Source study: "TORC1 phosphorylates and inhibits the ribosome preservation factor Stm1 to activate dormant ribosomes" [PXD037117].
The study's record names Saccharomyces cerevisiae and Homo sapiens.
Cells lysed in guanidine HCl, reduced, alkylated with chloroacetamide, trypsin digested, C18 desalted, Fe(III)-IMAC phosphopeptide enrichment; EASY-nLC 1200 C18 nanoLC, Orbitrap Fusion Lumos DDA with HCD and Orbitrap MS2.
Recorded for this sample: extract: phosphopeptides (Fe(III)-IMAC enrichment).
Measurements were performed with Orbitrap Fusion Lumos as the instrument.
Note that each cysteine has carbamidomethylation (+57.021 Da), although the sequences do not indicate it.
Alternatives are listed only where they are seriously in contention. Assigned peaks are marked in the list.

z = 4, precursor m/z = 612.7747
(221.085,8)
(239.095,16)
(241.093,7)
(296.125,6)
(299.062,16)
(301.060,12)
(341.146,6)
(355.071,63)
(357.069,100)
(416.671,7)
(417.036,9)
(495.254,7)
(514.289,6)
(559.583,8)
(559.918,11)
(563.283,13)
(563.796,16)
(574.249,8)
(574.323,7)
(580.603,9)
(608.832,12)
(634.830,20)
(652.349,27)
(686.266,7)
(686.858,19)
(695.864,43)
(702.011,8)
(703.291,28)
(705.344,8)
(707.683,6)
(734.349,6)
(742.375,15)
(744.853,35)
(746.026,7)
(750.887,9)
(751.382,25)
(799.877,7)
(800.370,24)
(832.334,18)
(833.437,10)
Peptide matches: no reliable match
Precursor neutral mass: 2447.070 Da